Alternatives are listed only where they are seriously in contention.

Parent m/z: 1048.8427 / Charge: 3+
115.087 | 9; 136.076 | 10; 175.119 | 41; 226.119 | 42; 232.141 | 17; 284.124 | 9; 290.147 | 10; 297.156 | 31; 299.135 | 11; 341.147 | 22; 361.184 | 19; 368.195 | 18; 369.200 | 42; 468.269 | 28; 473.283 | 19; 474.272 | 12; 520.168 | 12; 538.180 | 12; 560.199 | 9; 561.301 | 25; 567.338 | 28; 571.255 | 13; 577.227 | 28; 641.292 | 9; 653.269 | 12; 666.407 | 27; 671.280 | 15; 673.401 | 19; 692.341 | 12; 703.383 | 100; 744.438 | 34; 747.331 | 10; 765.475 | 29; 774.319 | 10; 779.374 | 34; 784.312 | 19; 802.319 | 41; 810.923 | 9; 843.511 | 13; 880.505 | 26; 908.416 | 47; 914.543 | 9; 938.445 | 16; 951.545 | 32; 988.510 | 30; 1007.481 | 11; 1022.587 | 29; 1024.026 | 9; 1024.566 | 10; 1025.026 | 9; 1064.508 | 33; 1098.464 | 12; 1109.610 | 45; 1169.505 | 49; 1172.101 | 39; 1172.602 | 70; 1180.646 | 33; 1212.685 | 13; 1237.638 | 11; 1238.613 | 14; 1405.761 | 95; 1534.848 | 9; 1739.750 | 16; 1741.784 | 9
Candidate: [Acetyl]-PADSGWMPQAAPC[Carbamidomethyl]LSGAPQASAADVVVVHGR (prob. 90%)
Modified residues: acetylation on the N-terminus and carbamidomethylation on C13; Error: +4.6 ppm; Share of listed intensity explained: 45%; From protein: 3-ketoacyl-CoA thiolase, peroxisomal (ACAA1, P09110); Location: 14-44; Order not shown by the fragments: P1-L14, S15-A17, P18-Q19
Annotated peaks:
115.087 | 9 (unassigned); 136.076 | 10 (unassigned); 175.119 | 41 (y1); 226.119 | 42 (internal GAP); 232.141 | 17 (y2); 284.124 | 9 (unassigned); 290.147 | 10 (unassigned); 297.156 | 31 (internal PQA); 299.135 | 11 (unassigned); 341.147 | 22 (unassigned); 361.184 | 19 (unassigned); 368.195 | 18 (internal PQAA); 369.200 | 42 (y3); 468.269 | 28 (y4); 473.283 | 19 (unassigned); 474.272 | 12 (unassigned); 520.168 | 12 (unassigned); 538.180 | 12 (unassigned); 560.199 | 9 (unassigned); 561.301 | 25 (unassigned); 567.338 | 28 (y5); 571.255 | 13 (unassigned); 577.227 | 28 (unassigned); 641.292 | 9 (unassigned); 653.269 | 12 (unassigned); 666.407 | 27 (y6); 671.280 | 15 (unassigned); 673.401 | 19 (unassigned); 692.341 | 12 (unassigned); 703.383 | 100 (y14++); 744.438 | 34 (unassigned); 747.331 | 10 (unassigned); 765.475 | 29 (y7); 774.319 | 10 (unassigned); 779.374 | 34 (unassigned); 784.312 | 19 (unassigned); 802.319 | 41 (unassigned); 810.923 | 9 (y17++); 843.511 | 13 (unassigned); 880.505 | 26 (y8); 908.416 | 47 (unassigned); 914.543 | 9 (unassigned); 938.445 | 16 (unassigned); 951.545 | 32 (y9); 988.510 | 30 (unassigned); 1007.481 | 11 (unassigned); 1022.587 | 29 (y10); 1024.026 | 9 (unassigned); 1024.566 | 10 (unassigned); 1025.026 | 9 (unassigned); 1064.508 | 33 (unassigned); 1098.464 | 12 (unassigned); 1109.610 | 45 (y11); 1169.505 | 49 (unassigned); 1172.101 | 39 (unassigned); 1172.602 | 70 (unassigned); 1180.646 | 33 (y12); 1212.685 | 13 (unassigned); 1237.638 | 11 (unassigned); 1238.613 | 14 (unassigned); 1405.761 | 95 (y14); 1534.848 | 9 (unassigned); 1739.750 | 16 (b17); 1741.784 | 9 (unassigned)

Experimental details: Organism: Homo sapiens. Peptides were fragmented with HCD.